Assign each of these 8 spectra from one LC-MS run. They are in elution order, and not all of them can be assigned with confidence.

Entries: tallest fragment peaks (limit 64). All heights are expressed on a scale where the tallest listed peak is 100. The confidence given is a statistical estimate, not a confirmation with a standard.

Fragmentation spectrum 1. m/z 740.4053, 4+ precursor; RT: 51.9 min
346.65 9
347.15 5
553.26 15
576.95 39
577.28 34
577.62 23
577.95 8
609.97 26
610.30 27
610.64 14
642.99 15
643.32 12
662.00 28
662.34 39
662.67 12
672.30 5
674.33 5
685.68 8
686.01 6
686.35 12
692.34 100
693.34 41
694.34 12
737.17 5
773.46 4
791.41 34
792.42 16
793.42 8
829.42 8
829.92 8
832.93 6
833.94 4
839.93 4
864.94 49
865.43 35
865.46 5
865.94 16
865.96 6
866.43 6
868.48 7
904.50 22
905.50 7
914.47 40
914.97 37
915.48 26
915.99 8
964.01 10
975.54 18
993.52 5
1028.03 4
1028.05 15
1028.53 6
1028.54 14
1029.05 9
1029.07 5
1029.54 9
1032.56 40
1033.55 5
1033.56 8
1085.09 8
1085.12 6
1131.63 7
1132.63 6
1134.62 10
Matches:
  M[+15.9949]RIAEVYHGRLAMLAVVGALVPDYLGK: 50%
  MRIAEVYHGRLAM[+15.9949]LAVVGALVPDYLGK: 40%
The peaks do not settle the modification site.
Marked peaks for the leading candidate:
346.65 9 y6++
347.15 5 unassigned
553.26 15 unassigned
576.95 39 b15+++
577.28 34 unassigned
577.62 23 unassigned
577.95 8 unassigned
609.97 26 unassigned
610.30 27 b16+++
610.64 14 unassigned
642.99 15 unassigned
643.32 12 unassigned
662.00 28 unassigned
662.34 39 b18+++
662.67 12 unassigned
672.30 5 unassigned
674.33 5 y6-H2O
685.68 8 unassigned
686.01 6 unassigned
686.35 12 unassigned
692.34 100 y6
693.34 41 y6 isotope
694.34 12 unassigned
737.17 5 unassigned
773.46 4 unassigned
791.41 34 y7
792.42 16 y7 isotope
793.42 8 unassigned
829.42 8 unassigned
829.92 8 b14++
832.93 6 unassigned
833.94 4 unassigned
839.93 4 unassigned
864.94 49 b15++
865.43 35 unassigned
865.46 5 unassigned
865.94 16 unassigned
865.96 6 unassigned
866.43 6 unassigned
868.48 7 unassigned
904.50 22 y8
905.50 7 unassigned
914.47 40 b16++
914.97 37 unassigned
915.48 26 unassigned
915.99 8 unassigned
964.01 10 b17++
975.54 18 y9
993.52 5 unassigned
1028.03 4 unassigned
1028.05 15 b19++
1028.53 6 unassigned
1028.54 14 unassigned
1029.05 9 unassigned
1029.07 5 unassigned
1029.54 9 unassigned
1032.56 40 y10
1033.55 5 y10 isotope
1033.56 8 unassigned
1085.09 8 b20++
1085.12 6 unassigned
1131.63 7 y11
1132.63 6 y11 isotope
1134.62 10 b21++

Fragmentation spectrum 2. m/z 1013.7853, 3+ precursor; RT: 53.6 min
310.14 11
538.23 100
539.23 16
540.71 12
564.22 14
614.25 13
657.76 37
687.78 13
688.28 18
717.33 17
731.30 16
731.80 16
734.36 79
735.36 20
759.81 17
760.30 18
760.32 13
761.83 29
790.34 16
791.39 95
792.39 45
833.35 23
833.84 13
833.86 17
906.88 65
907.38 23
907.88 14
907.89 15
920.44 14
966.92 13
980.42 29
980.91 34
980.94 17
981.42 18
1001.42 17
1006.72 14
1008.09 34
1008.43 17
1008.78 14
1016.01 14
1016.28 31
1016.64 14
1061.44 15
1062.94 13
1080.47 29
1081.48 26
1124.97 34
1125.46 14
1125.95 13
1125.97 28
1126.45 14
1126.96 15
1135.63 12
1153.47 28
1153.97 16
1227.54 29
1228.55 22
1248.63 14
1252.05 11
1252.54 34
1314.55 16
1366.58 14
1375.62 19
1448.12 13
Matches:
  EAGHAVC[+57.0215]GGSISGMFGFFFC[+57.0215]EGPVNNYK: 90%
Modified residues: carbamidomethylation on C7 and carbamidomethylation on C20; Monoisotopic mass: 3038.3150 Da; Share of listed intensity explained: 56%; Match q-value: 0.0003; Order not fixed by the main ion series: E1-I11, S12-M14, P23-V24, Y27-K28
Marked peaks:
310.14 11 y2
538.23 100 y4
539.23 16 y4 isotope
540.71 12 y9++
564.22 14 unassigned
614.25 13 y10++
657.76 37 b14++
687.78 13 y11++
688.28 18 unassigned
717.33 17 y6-NH3
731.30 16 unassigned
731.80 16 b15++
734.36 79 y6
735.36 20 y6 isotope
759.81 17 unassigned
760.30 18 b16++
760.32 13 unassigned
761.83 29 unassigned
790.34 16 unassigned
791.39 95 y7
792.39 45 y7 isotope
833.35 23 b17++
833.84 13 unassigned
833.86 17 unassigned
906.88 65 b18++
907.38 23 unassigned
907.88 14 unassigned
907.89 15 unassigned
920.44 14 y8
966.92 13 unassigned
980.42 29 unassigned
980.91 34 b19++
980.94 17 unassigned
981.42 18 unassigned
1001.42 17 y17++
1006.72 14 unassigned
1008.09 34 prec-H2O+++
1008.43 17 unassigned
1008.78 14 unassigned
1016.01 14 unassigned
1016.28 31 unassigned
1016.64 14 unassigned
1061.44 15 unassigned
1062.94 13 unassigned
1080.47 29 y9
1081.48 26 unassigned
1124.97 34 b21++
1125.46 14 unassigned
1125.95 13 unassigned
1125.97 28 unassigned
1126.45 14 unassigned
1126.96 15 unassigned
1135.63 12 unassigned
1153.47 28 b22++
1153.97 16 unassigned
1227.54 29 y10
1228.55 22 y10 isotope
1248.63 14 unassigned
1252.05 11 unassigned
1252.54 34 unassigned
1314.55 16 b14
1366.58 14 unassigned
1375.62 19 unassigned
1448.12 13 unassigned

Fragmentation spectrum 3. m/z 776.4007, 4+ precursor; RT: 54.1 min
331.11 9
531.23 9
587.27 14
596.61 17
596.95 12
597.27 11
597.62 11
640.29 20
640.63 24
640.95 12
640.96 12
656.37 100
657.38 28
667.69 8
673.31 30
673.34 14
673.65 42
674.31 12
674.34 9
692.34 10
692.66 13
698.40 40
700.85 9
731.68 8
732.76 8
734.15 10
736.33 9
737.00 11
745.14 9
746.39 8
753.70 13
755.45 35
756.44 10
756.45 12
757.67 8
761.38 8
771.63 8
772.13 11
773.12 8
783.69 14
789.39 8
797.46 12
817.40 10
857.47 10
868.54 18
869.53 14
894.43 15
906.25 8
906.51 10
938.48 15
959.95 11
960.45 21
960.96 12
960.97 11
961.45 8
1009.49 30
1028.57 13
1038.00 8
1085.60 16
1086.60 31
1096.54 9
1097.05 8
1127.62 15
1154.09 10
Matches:
  M[+15.9949]RVAEVFHGRLAMLC[+57.0215]MVGC[+57.0215]IVPELLGK: 50%
  MRVAEVFHGRLAM[+15.9949]LC[+57.0215]MVGC[+57.0215]IVPELLGK: 35%
The peaks do not settle the modification site.
Marked peaks for the leading candidate:
331.11 9 unassigned
531.23 9 unassigned
587.27 14 unassigned
596.61 17 unassigned
596.95 12 unassigned
597.27 11 unassigned
597.62 11 unassigned
640.29 20 unassigned
640.63 24 unassigned
640.95 12 unassigned
640.96 12 unassigned
656.37 100 y6
657.38 28 y6 isotope
667.69 8 unassigned
673.31 30 unassigned
673.34 14 unassigned
673.65 42 b17+++
674.31 12 unassigned
674.34 9 unassigned
692.34 10 b12++ or b18+++
692.66 13 unassigned
698.40 40 unassigned
700.85 9 unassigned
731.68 8 unassigned
732.76 8 unassigned
734.15 10 unassigned
736.33 9 unassigned
737.00 11 unassigned
745.14 9 unassigned
746.39 8 unassigned
753.70 13 unassigned
755.45 35 y7
756.44 10 y7 isotope
756.45 12 unassigned
757.67 8 unassigned
761.38 8 unassigned
771.63 8 unassigned
772.13 11 prec-H2O++++
773.12 8 unassigned
783.69 14 unassigned
789.39 8 unassigned
797.46 12 unassigned
817.40 10 unassigned
857.47 10 unassigned
868.54 18 y8
869.53 14 unassigned
894.43 15 b15++
906.25 8 unassigned
906.51 10 unassigned
938.48 15 unassigned
959.95 11 unassigned
960.45 21 b16++
960.96 12 unassigned
960.97 11 unassigned
961.45 8 unassigned
1009.49 30 b17++
1028.57 13 y9
1038.00 8 b18++
1085.60 16 y10
1086.60 31 unassigned
1096.54 9 unassigned
1097.05 8 unassigned
1127.62 15 y20++
1154.09 10 unassigned

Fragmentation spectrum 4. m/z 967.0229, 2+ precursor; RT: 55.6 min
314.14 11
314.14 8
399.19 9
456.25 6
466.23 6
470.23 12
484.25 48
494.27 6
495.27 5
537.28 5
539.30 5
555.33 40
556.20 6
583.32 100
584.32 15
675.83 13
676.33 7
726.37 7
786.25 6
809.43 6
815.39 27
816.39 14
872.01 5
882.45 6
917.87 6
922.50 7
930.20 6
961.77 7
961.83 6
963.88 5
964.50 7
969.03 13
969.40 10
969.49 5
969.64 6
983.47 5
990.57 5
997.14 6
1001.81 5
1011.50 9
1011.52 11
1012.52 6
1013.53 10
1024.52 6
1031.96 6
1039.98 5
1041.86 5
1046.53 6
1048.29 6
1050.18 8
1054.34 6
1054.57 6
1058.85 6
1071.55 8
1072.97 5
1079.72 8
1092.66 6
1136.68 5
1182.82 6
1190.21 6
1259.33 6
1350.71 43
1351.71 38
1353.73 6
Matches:
  LAELGVPELPVPWDEIR: 90%
Modified residues: none; Monoisotopic mass: 1932.0357 Da; Share of listed intensity explained: 56%; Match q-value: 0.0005; Order not fixed by the main ion series: L1-E3, L4-G5, P7-E8, P10-V11, P12-R17
Marked peaks:
314.14 11 b3
314.14 8 unassigned
399.19 9 a4 or y3-H2O
456.25 6 a5
466.23 6 b5-H2O
470.23 12 unassigned
484.25 48 b5
494.27 6 unassigned
495.27 5 unassigned
537.28 5 unassigned
539.30 5 unassigned
555.33 40 a6
556.20 6 unassigned
583.32 100 b6
584.32 15 b6 isotope
675.83 13 y11++
676.33 7 unassigned
726.37 7 unassigned
786.25 6 unassigned
809.43 6 b8
815.39 27 y6
816.39 14 y6 isotope
872.01 5 unassigned
882.45 6 unassigned
917.87 6 unassigned
922.50 7 b9
930.20 6 unassigned
961.77 7 unassigned
961.83 6 unassigned
963.88 5 unassigned
964.50 7 unassigned
969.03 13 unassigned
969.40 10 unassigned
969.49 5 unassigned
969.64 6 unassigned
983.47 5 unassigned
990.57 5 unassigned
997.14 6 unassigned
1001.81 5 unassigned
1011.50 9 unassigned
1011.52 11 y8
1012.52 6 y8 isotope
1013.53 10 unassigned
1024.52 6 unassigned
1031.96 6 unassigned
1039.98 5 unassigned
1041.86 5 unassigned
1046.53 6 unassigned
1048.29 6 unassigned
1050.18 8 unassigned
1054.34 6 unassigned
1054.57 6 unassigned
1058.85 6 unassigned
1071.55 8 unassigned
1072.97 5 unassigned
1079.72 8 unassigned
1092.66 6 unassigned
1136.68 5 unassigned
1182.82 6 unassigned
1190.21 6 unassigned
1259.33 6 unassigned
1350.71 43 y11
1351.71 38 y11 isotope
1353.73 6 unassigned

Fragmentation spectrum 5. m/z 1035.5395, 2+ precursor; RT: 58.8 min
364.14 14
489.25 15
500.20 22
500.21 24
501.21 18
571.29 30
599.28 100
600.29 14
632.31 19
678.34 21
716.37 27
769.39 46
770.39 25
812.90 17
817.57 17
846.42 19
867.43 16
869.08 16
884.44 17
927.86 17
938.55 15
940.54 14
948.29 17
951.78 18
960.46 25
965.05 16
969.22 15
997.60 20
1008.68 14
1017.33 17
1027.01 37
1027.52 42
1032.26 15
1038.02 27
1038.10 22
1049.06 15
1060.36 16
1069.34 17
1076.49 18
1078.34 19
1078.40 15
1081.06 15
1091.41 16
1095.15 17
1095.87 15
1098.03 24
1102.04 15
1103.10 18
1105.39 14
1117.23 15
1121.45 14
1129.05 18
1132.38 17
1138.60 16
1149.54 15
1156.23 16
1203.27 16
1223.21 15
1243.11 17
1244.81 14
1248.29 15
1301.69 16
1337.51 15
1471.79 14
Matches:
  AEDALVGLQQLSEDLAELR: 90%
Modified residues: none; Monoisotopic mass: 2069.0641 Da; Share of listed intensity explained: 24%; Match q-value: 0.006; Order not fixed by the main ion series: A1-L5, G7-L8, Q9-L11, S12-E13, D14-R19
Marked peaks:
364.14 14 unassigned
489.25 15 unassigned
500.20 22 unassigned
500.21 24 b5
501.21 18 unassigned
571.29 30 a6
599.28 100 b6
600.29 14 b6 isotope
632.31 19 unassigned
678.34 21 unassigned
716.37 27 y6
769.39 46 b8
770.39 25 b8 isotope
812.90 17 unassigned
817.57 17 unassigned
846.42 19 unassigned
867.43 16 unassigned
869.08 16 unassigned
884.44 17 unassigned
927.86 17 unassigned
938.55 15 unassigned
940.54 14 unassigned
948.29 17 unassigned
951.78 18 unassigned
960.46 25 unassigned
965.05 16 unassigned
969.22 15 unassigned
997.60 20 unassigned
1008.68 14 unassigned
1017.33 17 unassigned
1027.01 37 unassigned
1027.52 42 unassigned
1032.26 15 unassigned
1038.02 27 unassigned
1038.10 22 unassigned
1049.06 15 unassigned
1060.36 16 unassigned
1069.34 17 unassigned
1076.49 18 unassigned
1078.34 19 unassigned
1078.40 15 unassigned
1081.06 15 unassigned
1091.41 16 unassigned
1095.15 17 unassigned
1095.87 15 unassigned
1098.03 24 unassigned
1102.04 15 unassigned
1103.10 18 unassigned
1105.39 14 unassigned
1117.23 15 unassigned
1121.45 14 unassigned
1129.05 18 unassigned
1132.38 17 unassigned
1138.60 16 b11
1149.54 15 unassigned
1156.23 16 unassigned
1203.27 16 unassigned
1223.21 15 unassigned
1243.11 17 unassigned
1244.81 14 unassigned
1248.29 15 unassigned
1301.69 16 y11
1337.51 15 unassigned
1471.79 14 y13

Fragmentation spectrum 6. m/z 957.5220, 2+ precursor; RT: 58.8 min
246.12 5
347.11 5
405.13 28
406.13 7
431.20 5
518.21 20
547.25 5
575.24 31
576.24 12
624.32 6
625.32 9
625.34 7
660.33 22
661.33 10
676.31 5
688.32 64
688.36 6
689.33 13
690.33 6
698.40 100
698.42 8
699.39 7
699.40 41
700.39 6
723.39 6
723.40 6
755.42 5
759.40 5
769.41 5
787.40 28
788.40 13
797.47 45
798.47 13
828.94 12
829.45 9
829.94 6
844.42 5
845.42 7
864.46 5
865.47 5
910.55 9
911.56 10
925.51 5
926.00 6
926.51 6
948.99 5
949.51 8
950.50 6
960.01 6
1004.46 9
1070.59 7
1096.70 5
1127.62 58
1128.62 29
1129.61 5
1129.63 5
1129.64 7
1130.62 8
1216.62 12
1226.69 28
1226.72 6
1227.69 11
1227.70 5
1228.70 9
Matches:
  WAM[+15.9949]LGIVGC[+57.0215]IVPELLAR: 99%
Modified residues: oxidation on M3 and carbamidomethylation on C9; Monoisotopic mass: 1913.0267 Da; Share of listed intensity explained: 67%; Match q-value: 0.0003; Order not fixed by the main ion series: P12-L15, A16-R17
Marked peaks:
246.12 5 y2
347.11 5 unassigned
405.13 28 b3
406.13 7 b3 isotope
431.20 5 unassigned
518.21 20 b4
547.25 5 a5
575.24 31 b5
576.24 12 b5 isotope
624.32 6 unassigned
625.32 9 unassigned
625.34 7 unassigned
660.33 22 a6
661.33 10 unassigned
676.31 5 unassigned
688.32 64 b6
688.36 6 unassigned
689.33 13 unassigned
690.33 6 unassigned
698.40 100 y6
698.42 8 unassigned
699.39 7 unassigned
699.40 41 unassigned
700.39 6 unassigned
723.39 6 unassigned
723.40 6 unassigned
755.42 5 y14++
759.40 5 a7
769.41 5 b7-H2O
787.40 28 b7
788.40 13 b7 isotope
797.47 45 y7
798.47 13 y7 isotope
828.94 12 y15++
829.45 9 unassigned
829.94 6 unassigned
844.42 5 b8
845.42 7 unassigned
864.46 5 y16++
865.47 5 unassigned
910.55 9 y8
911.56 10 unassigned
925.51 5 unassigned
926.00 6 unassigned
926.51 6 unassigned
948.99 5 unassigned
949.51 8 unassigned
950.50 6 unassigned
960.01 6 unassigned
1004.46 9 b9
1070.59 7 y9
1096.70 5 unassigned
1127.62 58 y10
1128.62 29 y10 isotope
1129.61 5 unassigned
1129.63 5 unassigned
1129.64 7 unassigned
1130.62 8 unassigned
1216.62 12 b11
1226.69 28 y11
1226.72 6 unassigned
1227.69 11 unassigned
1227.70 5 unassigned
1228.70 9 unassigned

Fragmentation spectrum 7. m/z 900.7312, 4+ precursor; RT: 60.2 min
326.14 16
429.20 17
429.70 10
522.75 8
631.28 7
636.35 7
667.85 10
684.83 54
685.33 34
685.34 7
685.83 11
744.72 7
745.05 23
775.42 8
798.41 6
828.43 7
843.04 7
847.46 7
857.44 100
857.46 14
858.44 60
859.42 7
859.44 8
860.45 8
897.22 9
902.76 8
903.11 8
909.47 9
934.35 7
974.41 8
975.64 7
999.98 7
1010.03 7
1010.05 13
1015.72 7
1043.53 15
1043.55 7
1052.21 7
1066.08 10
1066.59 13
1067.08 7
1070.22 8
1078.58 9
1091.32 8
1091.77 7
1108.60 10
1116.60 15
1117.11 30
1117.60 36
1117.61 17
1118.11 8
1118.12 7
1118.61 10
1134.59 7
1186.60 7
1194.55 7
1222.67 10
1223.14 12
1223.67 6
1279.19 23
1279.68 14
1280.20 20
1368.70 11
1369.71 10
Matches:
  TLGNFVKATFAALSKTYGFLTPDLWPETHFVK: 90%
Modified residues: none; Monoisotopic mass: 3598.8864 Da; Share of listed intensity explained: 34%; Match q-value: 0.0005; Order not fixed by the main ion series: T1-K15, T16-L20, P26-E27, T28-H29, F30-K32
Marked peaks:
326.14 16 unassigned
429.20 17 y7++
429.70 10 unassigned
522.75 8 unassigned
631.28 7 y5
636.35 7 y10++
667.85 10 unassigned
684.83 54 unassigned
685.33 34 y11++
685.34 7 unassigned
685.83 11 unassigned
744.72 7 unassigned
745.05 23 b21+++
775.42 8 b15++
798.41 6 unassigned
828.43 7 unassigned
843.04 7 unassigned
847.46 7 unassigned
857.44 100 y7
857.46 14 unassigned
858.44 60 unassigned
859.42 7 unassigned
859.44 8 unassigned
860.45 8 unassigned
897.22 9 unassigned
902.76 8 unassigned
903.11 8 unassigned
909.47 9 unassigned
934.35 7 unassigned
974.41 8 unassigned
975.64 7 unassigned
999.98 7 unassigned
1010.03 7 unassigned
1010.05 13 unassigned
1015.72 7 unassigned
1043.53 15 y8
1043.55 7 unassigned
1052.21 7 unassigned
1066.08 10 b20++
1066.59 13 unassigned
1067.08 7 unassigned
1070.22 8 b29+++
1078.58 9 unassigned
1091.32 8 unassigned
1091.77 7 unassigned
1108.60 10 unassigned
1116.60 15 b21++
1117.11 30 unassigned
1117.60 36 unassigned
1117.61 17 unassigned
1118.11 8 unassigned
1118.12 7 unassigned
1118.61 10 unassigned
1134.59 7 unassigned
1186.60 7 unassigned
1194.55 7 unassigned
1222.67 10 unassigned
1223.14 12 b23++
1223.67 6 unassigned
1279.19 23 b24++
1279.68 14 unassigned
1280.20 20 unassigned
1368.70 11 y11
1369.71 10 y11 isotope

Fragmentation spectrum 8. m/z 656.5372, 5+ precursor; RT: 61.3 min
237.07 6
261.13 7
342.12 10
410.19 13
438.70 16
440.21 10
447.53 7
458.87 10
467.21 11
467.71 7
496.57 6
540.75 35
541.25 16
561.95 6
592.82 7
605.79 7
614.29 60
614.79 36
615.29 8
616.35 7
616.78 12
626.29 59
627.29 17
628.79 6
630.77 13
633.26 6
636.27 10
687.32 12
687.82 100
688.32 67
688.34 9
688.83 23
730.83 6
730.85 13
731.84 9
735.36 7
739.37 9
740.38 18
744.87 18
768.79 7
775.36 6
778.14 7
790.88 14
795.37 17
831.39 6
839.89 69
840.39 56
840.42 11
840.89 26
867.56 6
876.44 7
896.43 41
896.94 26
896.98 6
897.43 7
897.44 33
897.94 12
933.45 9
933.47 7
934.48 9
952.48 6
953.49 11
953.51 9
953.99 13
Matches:
  SSPRGWFTFGHLSFALIFFFGHIWHGAR: 99%
Modified residues: none; Monoisotopic mass: 3277.6515 Da; Share of listed intensity explained: 38%; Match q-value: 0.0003; Order not fixed by the main ion series: S1-H11, F14-A15, I17-F18, H25-R28
Marked peaks:
237.07 6 unassigned
261.13 7 unassigned
342.12 10 unassigned
410.19 13 b4-H2O or b7++
438.70 16 y7++
440.21 10 y4
447.53 7 unassigned
458.87 10 unassigned
467.21 11 b5-H2O or y8++
467.71 7 unassigned
496.57 6 unassigned
540.75 35 y9++
541.25 16 unassigned
561.95 6 unassigned
592.82 7 unassigned
605.79 7 unassigned
614.29 60 y10++
614.79 36 unassigned
615.29 8 unassigned
616.35 7 unassigned
616.78 12 unassigned
626.29 59 y5
627.29 17 y5 isotope
628.79 6 unassigned
630.77 13 b11++
633.26 6 unassigned
636.27 10 unassigned
687.32 12 b12++
687.82 100 unassigned
688.32 67 unassigned
688.34 9 unassigned
688.83 23 unassigned
730.83 6 unassigned
730.85 13 b13++
731.84 9 unassigned
735.36 7 unassigned
739.37 9 y6
740.38 18 unassigned
744.87 18 unassigned
768.79 7 unassigned
775.36 6 unassigned
778.14 7 unassigned
790.88 14 unassigned
795.37 17 b14-H2O++
831.39 6 unassigned
839.89 69 b15++
840.39 56 unassigned
840.42 11 unassigned
840.89 26 unassigned
867.56 6 unassigned
876.44 7 y7
896.43 41 b16++
896.94 26 unassigned
896.98 6 unassigned
897.43 7 unassigned
897.44 33 unassigned
897.94 12 unassigned
933.45 9 y8
933.47 7 unassigned
934.48 9 unassigned
952.48 6 unassigned
953.49 11 unassigned
953.51 9 unassigned
953.99 13 y16++

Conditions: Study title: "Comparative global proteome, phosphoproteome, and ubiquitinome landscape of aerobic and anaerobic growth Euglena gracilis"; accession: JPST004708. Sampled organism(s): Euglena gracilis. The sample: strain: NIES-48; material: cells; treatment: anaerobic (sealed, dark, no shaking, 2 days); medium: nitrogen-free modified Cramer-Myers medium pH 3.5; extract: K-epsilon-GG ubiquitin remnant peptide enrichment; method: timsTOF HT, 60 min gradient, DDA. Peptides were generated by digestion with trypsin. MS2 resolution: low (0.5 m/z tolerance).